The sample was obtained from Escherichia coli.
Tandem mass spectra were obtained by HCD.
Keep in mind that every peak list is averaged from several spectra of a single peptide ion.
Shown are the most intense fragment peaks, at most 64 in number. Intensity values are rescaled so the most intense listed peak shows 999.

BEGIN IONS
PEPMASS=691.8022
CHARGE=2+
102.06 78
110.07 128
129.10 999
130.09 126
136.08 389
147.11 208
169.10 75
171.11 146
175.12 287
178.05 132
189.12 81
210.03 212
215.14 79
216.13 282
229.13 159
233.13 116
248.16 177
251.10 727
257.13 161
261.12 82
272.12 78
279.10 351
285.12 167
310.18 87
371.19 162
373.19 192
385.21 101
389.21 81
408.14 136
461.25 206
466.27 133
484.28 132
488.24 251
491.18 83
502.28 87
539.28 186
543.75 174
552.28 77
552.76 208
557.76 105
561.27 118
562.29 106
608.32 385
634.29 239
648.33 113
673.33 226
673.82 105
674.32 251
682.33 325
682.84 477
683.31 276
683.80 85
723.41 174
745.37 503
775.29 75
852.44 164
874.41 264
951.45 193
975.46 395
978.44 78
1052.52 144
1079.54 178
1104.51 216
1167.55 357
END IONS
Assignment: DYETEHFNATR
Confidence: 0.99
Other possibilities: n/a
Intensity explained: 40%
Protein match: Outer membrane protein YaiO (yaiO, Q47534)
Residues: 66-76
Fragment matches: 102.06: E immonium | 110.07: H immonium | 136.08: Y immonium | 175.12: y1 | 251.10: a2 | 279.10: b2 | 373.19: y6++ | 408.14: b3 | 461.25: y4 | 488.24: y8++ | 491.18: b4-H2O | 543.75: y9-H2O++ | 552.76: y9++ | 608.32: y5 | 634.29: y10++ | 745.37: y6 | 775.29: b6 | 874.41: y7 | 975.46: y8 | 1104.51: y9